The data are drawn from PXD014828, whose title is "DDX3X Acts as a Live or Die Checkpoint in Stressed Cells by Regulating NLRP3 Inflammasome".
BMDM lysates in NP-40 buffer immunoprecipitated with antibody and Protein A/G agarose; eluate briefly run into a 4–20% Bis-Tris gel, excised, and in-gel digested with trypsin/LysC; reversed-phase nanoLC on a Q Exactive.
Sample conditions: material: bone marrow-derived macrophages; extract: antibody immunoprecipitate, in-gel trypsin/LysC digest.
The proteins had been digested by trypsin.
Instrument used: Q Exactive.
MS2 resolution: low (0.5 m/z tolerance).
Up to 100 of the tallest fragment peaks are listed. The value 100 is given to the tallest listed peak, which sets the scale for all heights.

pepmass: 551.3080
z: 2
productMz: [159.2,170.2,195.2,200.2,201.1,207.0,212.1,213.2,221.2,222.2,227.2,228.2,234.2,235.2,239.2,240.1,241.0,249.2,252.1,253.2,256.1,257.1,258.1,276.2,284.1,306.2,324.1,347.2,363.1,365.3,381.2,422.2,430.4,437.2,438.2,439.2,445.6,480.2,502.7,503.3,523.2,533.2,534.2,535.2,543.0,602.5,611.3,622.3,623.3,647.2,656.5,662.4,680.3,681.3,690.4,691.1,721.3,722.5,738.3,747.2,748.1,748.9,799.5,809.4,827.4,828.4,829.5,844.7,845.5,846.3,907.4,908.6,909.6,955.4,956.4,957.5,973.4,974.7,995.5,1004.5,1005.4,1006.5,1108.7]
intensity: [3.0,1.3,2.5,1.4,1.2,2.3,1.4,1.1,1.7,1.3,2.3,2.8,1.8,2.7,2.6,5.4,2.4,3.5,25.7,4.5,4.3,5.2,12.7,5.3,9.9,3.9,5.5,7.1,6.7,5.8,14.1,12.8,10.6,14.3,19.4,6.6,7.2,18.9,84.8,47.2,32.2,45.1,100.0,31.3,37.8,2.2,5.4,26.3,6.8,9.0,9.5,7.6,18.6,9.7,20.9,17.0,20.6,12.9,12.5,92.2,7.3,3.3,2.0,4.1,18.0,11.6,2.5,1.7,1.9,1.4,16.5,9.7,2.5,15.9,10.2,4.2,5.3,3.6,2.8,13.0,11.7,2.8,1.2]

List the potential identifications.
PPWVSIFQK - almost certain, 99%

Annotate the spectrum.
  159.2 imm. W
  195.2 b2
  257.1 y2-H2O
  258.1 y2-NH3
  363.1 b3-H2O
  381.2 b3
  422.2 y3
  480.2 b4
  502.7 y8++
  622.3 y5
  623.3 y5 M+1
  662.4 b6-H2O
  680.3 b6
  681.3 b6 M+1
  721.3 y6
  809.4 b7-H2O
  827.4 b7
  828.4 b7 M+1
  907.4 y7
  908.6 y7 M+1
  955.4 b8
  956.4 b8 M+1
  1004.5 y8

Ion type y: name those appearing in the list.
y3, y5, y6, y7 and y8.